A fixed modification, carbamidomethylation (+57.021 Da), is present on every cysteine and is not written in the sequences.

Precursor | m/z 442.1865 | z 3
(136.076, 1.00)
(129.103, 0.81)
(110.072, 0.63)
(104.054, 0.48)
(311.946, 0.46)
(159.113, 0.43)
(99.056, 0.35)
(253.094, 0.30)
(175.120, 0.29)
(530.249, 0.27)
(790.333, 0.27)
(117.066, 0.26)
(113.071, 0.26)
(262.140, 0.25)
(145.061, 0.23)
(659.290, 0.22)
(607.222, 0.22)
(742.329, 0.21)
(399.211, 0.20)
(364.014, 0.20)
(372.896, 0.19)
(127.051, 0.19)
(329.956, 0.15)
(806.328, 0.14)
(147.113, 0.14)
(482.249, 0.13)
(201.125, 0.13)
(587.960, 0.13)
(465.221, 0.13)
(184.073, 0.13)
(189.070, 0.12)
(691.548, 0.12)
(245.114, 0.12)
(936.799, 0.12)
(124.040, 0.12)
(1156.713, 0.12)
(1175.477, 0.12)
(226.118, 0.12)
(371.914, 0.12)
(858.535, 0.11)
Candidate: GSGMSVM[Oxidation]EMSHR (possible); or GSGM[Oxidation]SVMEMSHR (unlikely)
Too few site-determining ions to place the modification firmly.
Neutral mass: 1323.538 Da
Fragment ions (first sequence): 175.12 y1 | 399.21 y3 | 530.25 y4 | 659.29 y5 | 806.33 y6 | 145.06 b2 | 742.33 y6-CH4SO | 127.05 b2-H2O | 184.07 b3-H2O | 117.07 a2 | 104.05 imm(M) | 110.07 imm(H)

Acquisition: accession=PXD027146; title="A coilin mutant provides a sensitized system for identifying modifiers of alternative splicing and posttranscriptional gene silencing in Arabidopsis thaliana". The biological material was derived from Arabidopsis thaliana. Conditions of this sample: strain: Col-0; material: seedlings; time: 2 weeks old. The sample was digested using trypsin. MS/MS on Q Exactive, fragmentation by HCD.